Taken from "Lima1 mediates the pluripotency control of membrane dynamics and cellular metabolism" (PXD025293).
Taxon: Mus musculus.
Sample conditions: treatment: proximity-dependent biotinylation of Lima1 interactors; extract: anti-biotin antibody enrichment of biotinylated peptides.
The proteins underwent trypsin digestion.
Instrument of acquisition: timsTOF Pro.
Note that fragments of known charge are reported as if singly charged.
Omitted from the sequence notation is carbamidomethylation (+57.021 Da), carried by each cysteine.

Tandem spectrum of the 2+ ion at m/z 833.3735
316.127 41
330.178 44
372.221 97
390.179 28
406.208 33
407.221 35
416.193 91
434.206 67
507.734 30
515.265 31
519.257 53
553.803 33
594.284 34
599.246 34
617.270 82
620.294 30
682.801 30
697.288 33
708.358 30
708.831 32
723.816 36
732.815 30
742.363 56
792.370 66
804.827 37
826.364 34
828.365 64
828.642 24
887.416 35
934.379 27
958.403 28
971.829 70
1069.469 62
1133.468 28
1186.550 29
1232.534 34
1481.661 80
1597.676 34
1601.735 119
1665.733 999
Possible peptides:
#1 ANFTVSSMHGDM(+15.99)PQK (prob. 90%)
Mods: oxidation on M12
Monoisotopic mass: 1664.7287 Da
Intensity explained: 60%
Bonds covered: 6 of 14
Precursor neutral mass: 1664.732 Da
Peak annotations: 316.127 (b3-NH3), 372.221 (y3), 406.208 (a4), 416.193 (b4-H2O), 434.206 (b4), 515.265 (b5-H2O), 519.257 (y4), 620.294 (b6), 828.365 (y7), 958.403 (b9-NH3), 1069.469 (y10-CH4SO), 1133.468 (y10), 1232.534 (y11), 1665.733 (p)